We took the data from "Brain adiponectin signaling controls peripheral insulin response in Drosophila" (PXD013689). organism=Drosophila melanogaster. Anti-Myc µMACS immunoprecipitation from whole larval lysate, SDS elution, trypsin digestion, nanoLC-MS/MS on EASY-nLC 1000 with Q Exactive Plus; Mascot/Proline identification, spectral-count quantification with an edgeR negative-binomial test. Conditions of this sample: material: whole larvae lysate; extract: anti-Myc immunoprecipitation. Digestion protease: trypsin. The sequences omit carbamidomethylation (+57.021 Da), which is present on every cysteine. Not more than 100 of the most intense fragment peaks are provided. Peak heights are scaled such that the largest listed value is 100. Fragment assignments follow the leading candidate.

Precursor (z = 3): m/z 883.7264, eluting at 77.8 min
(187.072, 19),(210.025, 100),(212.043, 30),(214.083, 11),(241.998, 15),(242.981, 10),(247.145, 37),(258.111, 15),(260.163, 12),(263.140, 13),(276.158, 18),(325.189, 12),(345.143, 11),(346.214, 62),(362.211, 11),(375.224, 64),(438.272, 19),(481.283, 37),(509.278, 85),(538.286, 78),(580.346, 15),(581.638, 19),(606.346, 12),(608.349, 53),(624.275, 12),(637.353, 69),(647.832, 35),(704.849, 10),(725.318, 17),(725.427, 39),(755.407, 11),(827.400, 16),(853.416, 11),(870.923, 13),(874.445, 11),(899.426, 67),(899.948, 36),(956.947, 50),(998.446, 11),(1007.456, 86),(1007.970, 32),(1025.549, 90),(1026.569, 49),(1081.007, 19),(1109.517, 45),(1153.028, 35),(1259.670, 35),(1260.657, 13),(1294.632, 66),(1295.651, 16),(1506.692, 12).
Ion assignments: 187.07 = b(2); 258.11 = b(3); 345.14 = b(4); 624.28 = y(5); 647.83 = y(12)++; 704.85 = y(13)++; 725.32 = y(6); 827.40 = y(16)++; 853.42 = y(7); 870.92 = y(17)++; 899.43 = y(18)++; 956.95 = y(19)++; 998.45 = y(20)-H2O++; 1007.46 = y(20)++; 1081.01 = y(21)++; 1109.52 = y(22)++; 1153.03 = y(23)++; 1294.63 = y(12)
Potential peptides:
#1 ADASSGFTDGSASSNPSGSLKTDGNYR | firm, 99%
Theoretical neutral mass: 2648.1586 Da | Backbone bonds with an ion: 15 of 26 | From protein: Viking, isoform A (vkg, Q9VMV5) | Species: Drosophila melanogaster